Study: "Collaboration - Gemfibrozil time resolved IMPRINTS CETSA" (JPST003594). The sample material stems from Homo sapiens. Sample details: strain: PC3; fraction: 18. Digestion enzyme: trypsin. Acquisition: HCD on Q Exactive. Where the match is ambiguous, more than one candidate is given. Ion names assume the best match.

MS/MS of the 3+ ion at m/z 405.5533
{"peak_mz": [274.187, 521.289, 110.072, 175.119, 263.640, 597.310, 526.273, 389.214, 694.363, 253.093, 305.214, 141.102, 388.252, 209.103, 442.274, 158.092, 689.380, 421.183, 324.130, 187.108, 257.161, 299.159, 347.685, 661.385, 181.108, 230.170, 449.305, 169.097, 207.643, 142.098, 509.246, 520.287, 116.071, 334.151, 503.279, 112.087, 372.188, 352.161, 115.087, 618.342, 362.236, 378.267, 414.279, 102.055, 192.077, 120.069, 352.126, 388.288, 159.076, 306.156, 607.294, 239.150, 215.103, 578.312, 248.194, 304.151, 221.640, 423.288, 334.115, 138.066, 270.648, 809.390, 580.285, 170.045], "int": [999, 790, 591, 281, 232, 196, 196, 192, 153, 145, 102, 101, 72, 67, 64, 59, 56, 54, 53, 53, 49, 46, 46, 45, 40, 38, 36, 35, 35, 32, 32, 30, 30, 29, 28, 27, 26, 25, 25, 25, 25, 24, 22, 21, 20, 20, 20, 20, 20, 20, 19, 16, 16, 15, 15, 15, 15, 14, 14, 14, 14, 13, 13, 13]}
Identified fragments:
175.119	y_1 +R
274.187	y_2 +V
389.214	y_3 +D
526.273	y_4 +H
263.640	y_4++
597.310	y_5 +A
299.159	y_5++
694.363	y_6 +P
347.685	y_6++
809.390	y_7 +D
521.289	b_2 +(tmtpro)-TD
618.342	b_3 +P
689.380	b_4 +A
158.092	y_1-NH3
257.161	y_2-NH3
372.188	y_3-NH3
509.246	y_4-NH3
580.285	y_5-NH3
503.279	b_2-H2O
378.267	a_1
661.385	a_4
141.102	internal PA-CO
169.097	internal PA
181.108	internal AH-CO
187.108	internal DV-CO
209.103	internal AH
215.103	internal DV
253.093	internal HD
306.156	internal PAH
324.130	internal AHD
352.161	internal HDV
421.183	internal DPAH
110.072	Imm-H
112.087	Imm-R-NH3
305.214	whole tag
Top hit: (tmtpro)-TDPAHDVR
Posterior probability: 99%
Other contenders: none close
Mods: a TMTpro tag on the N-terminus
Formula: C45[13C]7H84N14[15N]2O17
Explained intensity: 87%
Cleavages seen: 7 of 7
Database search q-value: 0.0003
Protein: Collagen alpha-1(VI) chain (COL6A1, P12109)
Species: Homo sapiens